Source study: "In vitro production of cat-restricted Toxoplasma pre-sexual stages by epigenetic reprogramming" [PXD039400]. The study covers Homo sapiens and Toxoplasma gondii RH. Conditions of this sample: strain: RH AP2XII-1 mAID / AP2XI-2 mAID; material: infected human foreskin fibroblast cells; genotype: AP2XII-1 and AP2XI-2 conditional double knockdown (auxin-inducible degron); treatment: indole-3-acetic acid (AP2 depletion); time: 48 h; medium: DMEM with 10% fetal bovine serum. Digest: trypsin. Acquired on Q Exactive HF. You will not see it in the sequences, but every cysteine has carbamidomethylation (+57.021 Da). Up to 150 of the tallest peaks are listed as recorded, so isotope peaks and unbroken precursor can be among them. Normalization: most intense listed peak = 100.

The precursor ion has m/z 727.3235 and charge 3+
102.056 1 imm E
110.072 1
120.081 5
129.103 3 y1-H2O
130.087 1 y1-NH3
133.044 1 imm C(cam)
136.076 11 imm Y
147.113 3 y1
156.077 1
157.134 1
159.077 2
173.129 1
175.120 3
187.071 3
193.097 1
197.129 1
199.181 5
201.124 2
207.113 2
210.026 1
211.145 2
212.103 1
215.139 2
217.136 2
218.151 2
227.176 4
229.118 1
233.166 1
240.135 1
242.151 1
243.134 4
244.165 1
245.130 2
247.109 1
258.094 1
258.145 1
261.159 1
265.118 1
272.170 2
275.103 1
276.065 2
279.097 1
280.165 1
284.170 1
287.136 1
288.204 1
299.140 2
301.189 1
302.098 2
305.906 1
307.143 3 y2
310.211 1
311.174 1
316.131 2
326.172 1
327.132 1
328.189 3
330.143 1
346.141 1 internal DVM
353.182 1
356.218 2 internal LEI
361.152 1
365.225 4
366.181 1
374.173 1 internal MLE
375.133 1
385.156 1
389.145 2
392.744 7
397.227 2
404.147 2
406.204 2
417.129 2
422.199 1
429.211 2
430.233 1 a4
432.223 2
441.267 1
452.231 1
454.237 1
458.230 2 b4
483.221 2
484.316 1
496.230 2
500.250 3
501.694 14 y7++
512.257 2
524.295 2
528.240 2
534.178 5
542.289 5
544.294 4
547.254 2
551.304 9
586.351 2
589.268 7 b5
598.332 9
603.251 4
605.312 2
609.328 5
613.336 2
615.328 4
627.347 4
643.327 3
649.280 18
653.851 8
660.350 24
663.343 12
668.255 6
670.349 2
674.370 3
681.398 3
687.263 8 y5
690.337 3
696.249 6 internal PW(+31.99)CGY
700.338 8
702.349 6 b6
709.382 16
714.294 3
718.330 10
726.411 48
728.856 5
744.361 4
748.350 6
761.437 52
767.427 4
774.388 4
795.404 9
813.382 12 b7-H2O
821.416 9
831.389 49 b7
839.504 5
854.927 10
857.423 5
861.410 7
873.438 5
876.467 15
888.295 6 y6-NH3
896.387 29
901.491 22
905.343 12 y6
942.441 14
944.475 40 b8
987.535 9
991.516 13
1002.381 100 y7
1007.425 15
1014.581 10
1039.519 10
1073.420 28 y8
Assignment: DKDVMLEIYAPW(+31.99)CGYCK (highly likely, 90%)
Elemental formula: C96H142N22O30S3 | Precursor mass error: +2.9 ppm | Protein: Protein disulfide-isomerase (BN1205_009420, A0A0F7UU04) | Measured neutral mass: 2178.949 Da